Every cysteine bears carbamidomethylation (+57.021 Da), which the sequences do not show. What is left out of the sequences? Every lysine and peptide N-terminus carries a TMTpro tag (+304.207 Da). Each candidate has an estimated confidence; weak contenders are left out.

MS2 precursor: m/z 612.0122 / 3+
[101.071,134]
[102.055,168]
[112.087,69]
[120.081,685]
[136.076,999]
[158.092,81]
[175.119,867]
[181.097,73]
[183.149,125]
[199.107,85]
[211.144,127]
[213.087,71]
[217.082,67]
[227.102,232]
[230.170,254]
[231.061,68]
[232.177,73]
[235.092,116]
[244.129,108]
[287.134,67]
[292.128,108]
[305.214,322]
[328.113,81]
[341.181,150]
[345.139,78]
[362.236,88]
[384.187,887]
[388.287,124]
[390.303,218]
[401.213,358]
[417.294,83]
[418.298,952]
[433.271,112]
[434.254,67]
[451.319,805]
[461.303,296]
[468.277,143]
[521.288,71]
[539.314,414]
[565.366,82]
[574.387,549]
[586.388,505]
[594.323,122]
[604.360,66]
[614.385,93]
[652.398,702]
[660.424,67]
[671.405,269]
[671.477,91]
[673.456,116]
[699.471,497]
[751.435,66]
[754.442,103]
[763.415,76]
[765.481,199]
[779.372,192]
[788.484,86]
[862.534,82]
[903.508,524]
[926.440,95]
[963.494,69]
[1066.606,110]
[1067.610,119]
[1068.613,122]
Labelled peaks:
immonium Y: 136.076
y1: 451.319
b3: 574.387
b6: 903.508
y4-NH3++: 401.213
cleaved tag: 305.214
b2: 461.303
y3: 671.405
b4: 673.456
y4-CH4SO: 754.442
y2: 614.385
b1: 362.236
b5: 788.484
Best hit: GVLVDDIM(+15.99)GYK
Conf.: almost certain, 99%
Other possibilities: none
Calculated mass: 1833.0203 Da
Precursor mass error: -3.0 ppm
Intensity explained: 31%
Backbone bonds with an ion: 9 of 10
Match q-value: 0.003
Precursor neutral mass: 1833.015 Da

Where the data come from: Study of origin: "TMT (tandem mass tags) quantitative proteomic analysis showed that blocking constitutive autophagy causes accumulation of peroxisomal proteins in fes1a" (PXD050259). Sample source (organism): Arabidopsis thaliana. Sample conditions: material: seedlings; medium: MS solid medium. Digestion: trypsin. How were the spectra acquired? On Q Exactive HF, using HCD.